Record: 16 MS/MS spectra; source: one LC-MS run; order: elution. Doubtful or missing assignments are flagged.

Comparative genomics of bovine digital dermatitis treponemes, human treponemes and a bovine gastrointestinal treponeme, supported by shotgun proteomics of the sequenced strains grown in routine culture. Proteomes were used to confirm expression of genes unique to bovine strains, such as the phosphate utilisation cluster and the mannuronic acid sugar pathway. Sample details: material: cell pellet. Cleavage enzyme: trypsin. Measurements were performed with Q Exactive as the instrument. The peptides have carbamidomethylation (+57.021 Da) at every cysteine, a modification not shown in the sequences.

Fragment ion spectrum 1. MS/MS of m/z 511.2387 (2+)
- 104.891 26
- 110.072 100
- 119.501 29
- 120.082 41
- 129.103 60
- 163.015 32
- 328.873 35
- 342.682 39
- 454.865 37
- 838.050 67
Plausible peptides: no reliable match

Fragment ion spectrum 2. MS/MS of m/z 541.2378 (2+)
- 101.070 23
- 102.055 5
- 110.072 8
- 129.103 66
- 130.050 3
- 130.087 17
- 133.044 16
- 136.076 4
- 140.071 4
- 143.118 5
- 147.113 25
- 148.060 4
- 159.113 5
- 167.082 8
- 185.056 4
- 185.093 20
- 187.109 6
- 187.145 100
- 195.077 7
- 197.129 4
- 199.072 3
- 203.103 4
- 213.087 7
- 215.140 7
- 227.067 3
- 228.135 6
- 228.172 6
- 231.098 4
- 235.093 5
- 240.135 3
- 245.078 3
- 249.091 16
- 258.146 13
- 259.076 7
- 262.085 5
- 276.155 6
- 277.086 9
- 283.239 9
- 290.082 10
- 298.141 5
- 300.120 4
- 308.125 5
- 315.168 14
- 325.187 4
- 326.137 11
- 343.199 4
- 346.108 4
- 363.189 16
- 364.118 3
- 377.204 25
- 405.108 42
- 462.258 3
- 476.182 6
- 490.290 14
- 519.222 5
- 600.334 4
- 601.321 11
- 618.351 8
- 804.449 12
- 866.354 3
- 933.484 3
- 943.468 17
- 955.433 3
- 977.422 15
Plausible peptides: unidentified
Several fragments fit a peptide of similar m/z: M(+15.99)ESVQITEK [z=2] - y1 147.11, y2 276.16, b2 277.09, b3 364.12, y3 377.20, y4 490.29, y7 804.45, y8 933.48

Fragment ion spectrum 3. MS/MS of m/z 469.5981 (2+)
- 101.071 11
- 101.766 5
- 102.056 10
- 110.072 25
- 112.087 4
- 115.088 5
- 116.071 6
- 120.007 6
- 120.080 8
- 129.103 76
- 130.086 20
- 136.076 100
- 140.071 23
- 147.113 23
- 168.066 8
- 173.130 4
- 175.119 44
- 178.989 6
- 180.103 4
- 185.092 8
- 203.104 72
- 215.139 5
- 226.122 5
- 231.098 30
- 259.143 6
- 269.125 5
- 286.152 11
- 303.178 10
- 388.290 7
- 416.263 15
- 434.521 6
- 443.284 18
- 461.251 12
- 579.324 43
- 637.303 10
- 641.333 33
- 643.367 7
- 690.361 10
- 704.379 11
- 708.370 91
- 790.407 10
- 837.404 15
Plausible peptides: none found

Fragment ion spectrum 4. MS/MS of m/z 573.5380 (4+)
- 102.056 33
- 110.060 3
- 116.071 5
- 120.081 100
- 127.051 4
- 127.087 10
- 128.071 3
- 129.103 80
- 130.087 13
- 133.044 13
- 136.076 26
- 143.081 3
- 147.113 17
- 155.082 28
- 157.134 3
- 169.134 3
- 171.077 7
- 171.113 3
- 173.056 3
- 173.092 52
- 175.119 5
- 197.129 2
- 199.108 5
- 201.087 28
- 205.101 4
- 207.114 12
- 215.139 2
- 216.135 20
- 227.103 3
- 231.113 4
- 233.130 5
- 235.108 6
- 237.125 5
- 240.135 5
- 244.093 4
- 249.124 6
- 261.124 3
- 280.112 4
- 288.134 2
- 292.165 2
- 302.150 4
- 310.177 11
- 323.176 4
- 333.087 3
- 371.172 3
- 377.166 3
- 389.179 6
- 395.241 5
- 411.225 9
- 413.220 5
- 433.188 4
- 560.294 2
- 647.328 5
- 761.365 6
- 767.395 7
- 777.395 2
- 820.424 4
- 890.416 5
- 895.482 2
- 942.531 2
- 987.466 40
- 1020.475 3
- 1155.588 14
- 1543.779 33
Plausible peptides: none found

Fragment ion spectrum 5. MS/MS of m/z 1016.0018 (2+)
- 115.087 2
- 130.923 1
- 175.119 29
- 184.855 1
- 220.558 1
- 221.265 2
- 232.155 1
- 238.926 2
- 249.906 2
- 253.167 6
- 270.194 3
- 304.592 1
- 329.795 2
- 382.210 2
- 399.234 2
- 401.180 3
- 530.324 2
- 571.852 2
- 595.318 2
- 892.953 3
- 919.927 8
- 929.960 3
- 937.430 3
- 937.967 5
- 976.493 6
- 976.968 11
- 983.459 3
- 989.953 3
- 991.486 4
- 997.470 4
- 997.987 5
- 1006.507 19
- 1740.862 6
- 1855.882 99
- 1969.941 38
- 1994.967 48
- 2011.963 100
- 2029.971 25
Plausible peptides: not identified

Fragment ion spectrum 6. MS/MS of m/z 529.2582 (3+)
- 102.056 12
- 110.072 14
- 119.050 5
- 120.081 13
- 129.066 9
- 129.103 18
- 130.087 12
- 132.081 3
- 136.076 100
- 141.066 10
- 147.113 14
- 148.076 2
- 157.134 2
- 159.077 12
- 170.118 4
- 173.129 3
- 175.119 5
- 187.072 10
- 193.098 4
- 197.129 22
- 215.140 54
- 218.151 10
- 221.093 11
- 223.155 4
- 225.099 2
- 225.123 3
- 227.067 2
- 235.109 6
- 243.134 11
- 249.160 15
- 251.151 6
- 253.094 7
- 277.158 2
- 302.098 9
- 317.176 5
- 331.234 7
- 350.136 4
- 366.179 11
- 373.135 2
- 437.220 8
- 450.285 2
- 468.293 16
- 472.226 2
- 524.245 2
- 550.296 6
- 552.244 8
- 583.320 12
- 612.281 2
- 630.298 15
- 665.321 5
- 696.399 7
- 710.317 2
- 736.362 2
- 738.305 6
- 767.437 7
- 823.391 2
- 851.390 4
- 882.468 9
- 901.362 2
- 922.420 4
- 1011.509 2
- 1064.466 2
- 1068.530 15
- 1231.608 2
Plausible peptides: no reliable match

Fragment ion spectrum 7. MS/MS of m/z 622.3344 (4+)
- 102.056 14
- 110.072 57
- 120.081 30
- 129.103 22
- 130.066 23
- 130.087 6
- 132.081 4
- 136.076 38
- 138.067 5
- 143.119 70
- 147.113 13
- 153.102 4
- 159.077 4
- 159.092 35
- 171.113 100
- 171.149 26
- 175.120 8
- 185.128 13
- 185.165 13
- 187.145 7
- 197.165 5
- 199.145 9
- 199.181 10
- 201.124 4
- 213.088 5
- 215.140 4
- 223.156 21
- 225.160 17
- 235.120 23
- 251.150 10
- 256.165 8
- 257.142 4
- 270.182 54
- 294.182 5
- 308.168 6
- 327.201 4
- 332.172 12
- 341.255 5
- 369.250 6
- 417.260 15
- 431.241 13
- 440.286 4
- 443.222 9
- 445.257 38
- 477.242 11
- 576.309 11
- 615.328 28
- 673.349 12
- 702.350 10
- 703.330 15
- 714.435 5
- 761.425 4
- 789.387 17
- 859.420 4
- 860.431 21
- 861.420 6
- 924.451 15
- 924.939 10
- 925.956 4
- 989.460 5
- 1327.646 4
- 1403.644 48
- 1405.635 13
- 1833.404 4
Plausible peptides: not identified
Several fragments fit a peptide of similar m/z: VAVVGLVPPHIPMWEASSPSHFK [z=4] - y1 147.11, b2 171.11, b3 270.18, y2 294.18, b4 369.25, y3 431.24, y5 615.33, y7 789.39, y8 860.43, y12 1403.64

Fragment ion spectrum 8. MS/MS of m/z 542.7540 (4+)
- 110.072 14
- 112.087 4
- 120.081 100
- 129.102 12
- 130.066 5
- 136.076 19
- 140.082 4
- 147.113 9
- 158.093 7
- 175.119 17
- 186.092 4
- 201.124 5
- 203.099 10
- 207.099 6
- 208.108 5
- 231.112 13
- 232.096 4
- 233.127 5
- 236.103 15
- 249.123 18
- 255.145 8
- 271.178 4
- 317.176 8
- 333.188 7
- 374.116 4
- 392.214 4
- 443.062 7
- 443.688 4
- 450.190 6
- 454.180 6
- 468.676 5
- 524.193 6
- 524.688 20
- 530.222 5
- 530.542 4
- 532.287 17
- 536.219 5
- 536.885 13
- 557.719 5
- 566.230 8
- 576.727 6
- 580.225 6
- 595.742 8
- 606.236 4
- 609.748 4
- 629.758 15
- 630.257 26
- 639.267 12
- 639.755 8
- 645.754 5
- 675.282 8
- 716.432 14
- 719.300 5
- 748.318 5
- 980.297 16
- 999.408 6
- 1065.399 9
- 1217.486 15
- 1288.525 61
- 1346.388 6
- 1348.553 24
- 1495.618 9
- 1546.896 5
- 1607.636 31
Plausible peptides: not identified

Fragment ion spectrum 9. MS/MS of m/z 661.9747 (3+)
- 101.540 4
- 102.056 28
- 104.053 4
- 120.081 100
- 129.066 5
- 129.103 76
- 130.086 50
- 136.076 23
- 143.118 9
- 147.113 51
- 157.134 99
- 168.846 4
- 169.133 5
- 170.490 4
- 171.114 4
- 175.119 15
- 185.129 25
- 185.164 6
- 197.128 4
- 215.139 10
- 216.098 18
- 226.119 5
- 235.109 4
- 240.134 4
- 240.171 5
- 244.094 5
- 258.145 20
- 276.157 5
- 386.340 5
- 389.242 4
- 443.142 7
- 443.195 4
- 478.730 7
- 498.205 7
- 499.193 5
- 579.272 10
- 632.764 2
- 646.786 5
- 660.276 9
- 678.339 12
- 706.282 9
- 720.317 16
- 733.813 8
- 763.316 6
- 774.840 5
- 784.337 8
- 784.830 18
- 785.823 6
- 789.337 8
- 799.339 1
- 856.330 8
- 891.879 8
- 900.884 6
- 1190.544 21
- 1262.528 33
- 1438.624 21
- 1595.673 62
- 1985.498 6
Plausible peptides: not identified

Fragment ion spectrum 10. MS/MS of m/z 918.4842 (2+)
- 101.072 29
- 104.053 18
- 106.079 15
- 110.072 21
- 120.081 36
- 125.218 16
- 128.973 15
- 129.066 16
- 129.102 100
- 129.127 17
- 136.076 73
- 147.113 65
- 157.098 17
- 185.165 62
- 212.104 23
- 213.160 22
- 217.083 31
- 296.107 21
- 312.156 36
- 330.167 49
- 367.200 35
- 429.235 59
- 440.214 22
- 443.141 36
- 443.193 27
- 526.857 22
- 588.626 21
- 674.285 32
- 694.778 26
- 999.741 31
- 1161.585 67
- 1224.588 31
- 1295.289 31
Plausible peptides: unknown

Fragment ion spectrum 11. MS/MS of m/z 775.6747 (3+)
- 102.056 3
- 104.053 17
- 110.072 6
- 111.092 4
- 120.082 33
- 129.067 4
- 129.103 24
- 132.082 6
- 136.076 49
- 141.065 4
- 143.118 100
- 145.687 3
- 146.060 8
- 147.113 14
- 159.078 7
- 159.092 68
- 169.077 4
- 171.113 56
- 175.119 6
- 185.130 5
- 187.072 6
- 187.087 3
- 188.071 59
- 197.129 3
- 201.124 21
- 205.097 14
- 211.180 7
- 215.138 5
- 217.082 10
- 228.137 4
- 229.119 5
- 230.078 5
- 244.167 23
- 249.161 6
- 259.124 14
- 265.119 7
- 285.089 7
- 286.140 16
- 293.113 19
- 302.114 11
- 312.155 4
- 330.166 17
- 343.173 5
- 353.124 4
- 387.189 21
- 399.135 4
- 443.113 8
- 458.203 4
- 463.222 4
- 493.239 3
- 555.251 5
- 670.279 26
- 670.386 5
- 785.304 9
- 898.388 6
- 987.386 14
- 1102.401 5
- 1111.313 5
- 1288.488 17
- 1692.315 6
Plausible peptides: unassigned

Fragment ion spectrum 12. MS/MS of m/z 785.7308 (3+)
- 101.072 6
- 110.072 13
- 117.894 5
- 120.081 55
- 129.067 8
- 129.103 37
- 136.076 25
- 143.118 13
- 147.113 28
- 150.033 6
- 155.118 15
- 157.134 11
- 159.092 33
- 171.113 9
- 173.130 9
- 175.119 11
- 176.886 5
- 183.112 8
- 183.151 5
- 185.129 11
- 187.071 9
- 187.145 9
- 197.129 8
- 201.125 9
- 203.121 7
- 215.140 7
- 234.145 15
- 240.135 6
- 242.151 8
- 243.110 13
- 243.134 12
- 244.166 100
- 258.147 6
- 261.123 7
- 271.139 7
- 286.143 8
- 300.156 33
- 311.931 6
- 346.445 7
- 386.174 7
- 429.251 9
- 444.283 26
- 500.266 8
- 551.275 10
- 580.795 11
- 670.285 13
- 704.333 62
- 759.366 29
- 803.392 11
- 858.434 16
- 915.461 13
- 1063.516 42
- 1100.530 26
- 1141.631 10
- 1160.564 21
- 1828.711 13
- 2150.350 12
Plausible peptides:
* LGTAYDIIFSNPPYVPTEMAR (prob. 90%)
Matched intensity: 39%
Interpreted peaks:
120.08,imm F
136.08,imm Y
143.12,a2
171.11,b2
175.12,y1
244.17,a3
580.80,y10++
704.33,y6
803.39,y7
1063.52,y9
1160.56,y10
Further peaks fit a co-eluting peptide: KLCEDLVGNAIDASIIGEIVPK [z=3] - y1 147.11, b6 759.37, b7 858.43, b10 1100.53, y11 1141.63

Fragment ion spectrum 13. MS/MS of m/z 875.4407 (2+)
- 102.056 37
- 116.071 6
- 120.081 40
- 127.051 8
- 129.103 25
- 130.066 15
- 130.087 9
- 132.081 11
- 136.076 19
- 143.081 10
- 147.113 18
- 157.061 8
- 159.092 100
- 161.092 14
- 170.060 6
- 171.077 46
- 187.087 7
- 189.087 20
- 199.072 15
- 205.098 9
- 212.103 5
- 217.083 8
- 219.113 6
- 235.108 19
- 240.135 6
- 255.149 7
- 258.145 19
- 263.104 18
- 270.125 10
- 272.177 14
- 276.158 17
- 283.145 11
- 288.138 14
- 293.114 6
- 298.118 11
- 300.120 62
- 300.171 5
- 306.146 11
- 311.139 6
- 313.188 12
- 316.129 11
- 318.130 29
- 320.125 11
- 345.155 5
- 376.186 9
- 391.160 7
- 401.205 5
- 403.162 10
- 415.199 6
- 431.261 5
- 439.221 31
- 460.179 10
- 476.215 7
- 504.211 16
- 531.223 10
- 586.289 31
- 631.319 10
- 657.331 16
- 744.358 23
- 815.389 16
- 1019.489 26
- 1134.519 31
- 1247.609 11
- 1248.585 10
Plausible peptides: no confident match
Several fragments fit a peptide of similar m/z: TSEWLDGFASAFYEK [z=2] - y1 147.11, b2 189.09, y2 276.16, b3 318.13, y3 439.22, b4 504.21, y4 586.29, y6 744.36, y7 815.39, y9 1019.49

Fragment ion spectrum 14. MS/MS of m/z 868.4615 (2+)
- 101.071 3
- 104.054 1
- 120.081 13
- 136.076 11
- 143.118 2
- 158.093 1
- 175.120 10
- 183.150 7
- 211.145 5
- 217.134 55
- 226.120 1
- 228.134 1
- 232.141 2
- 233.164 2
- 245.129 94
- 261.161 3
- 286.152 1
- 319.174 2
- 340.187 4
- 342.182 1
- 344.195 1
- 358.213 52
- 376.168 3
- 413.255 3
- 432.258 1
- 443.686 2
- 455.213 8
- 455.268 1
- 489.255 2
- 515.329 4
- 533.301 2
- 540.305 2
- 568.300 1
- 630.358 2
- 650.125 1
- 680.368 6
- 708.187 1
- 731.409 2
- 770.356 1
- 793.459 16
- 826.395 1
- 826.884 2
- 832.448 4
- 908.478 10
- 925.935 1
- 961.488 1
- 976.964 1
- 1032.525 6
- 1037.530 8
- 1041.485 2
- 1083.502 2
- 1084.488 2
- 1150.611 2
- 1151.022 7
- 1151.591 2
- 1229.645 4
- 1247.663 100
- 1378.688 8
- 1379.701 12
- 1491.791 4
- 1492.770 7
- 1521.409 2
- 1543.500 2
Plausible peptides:
* PFLMPIEDIFTISGR (prob. 90%)
Matched intensity: 84%
Interpreted peaks:
104.05,imm M
120.08,imm F
158.09,y1-NH3
175.12,y1
183.15,internal-PI-CO
211.15,internal-PI
217.13,a2
232.14,y2
233.16,internal-FL-CO
245.13,b2
261.16,internal-FL
319.17,y3
340.19,internal-PIE
342.18,internal-LMP
358.21,b3
432.26,y4
455.21,internal-PIED
455.27,internal-LMPI
489.26,b4
533.30,y5
568.30,b5-H2O
680.37,y6
793.46,y7
908.48,y8
1037.53,y9
1150.61,y10
1229.65,y11-H2O
1247.66,y11
1378.69,y12
1379.70,y12 isotope
1491.79,y13

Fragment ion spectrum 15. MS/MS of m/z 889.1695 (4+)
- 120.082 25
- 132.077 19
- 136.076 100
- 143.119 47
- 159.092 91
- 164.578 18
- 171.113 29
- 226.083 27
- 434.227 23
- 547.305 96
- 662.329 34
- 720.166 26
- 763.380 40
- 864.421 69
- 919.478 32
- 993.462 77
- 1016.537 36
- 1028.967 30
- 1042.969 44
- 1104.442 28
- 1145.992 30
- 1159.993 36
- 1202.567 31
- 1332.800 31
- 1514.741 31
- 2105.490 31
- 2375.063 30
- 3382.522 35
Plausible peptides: no peptide assigned

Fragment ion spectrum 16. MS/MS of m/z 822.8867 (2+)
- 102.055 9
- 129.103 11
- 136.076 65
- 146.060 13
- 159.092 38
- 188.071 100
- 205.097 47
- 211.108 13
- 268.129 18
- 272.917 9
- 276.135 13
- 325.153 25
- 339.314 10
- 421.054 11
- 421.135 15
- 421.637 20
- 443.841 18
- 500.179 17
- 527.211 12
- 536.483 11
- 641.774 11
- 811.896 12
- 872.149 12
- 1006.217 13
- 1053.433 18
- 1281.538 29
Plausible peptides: not identified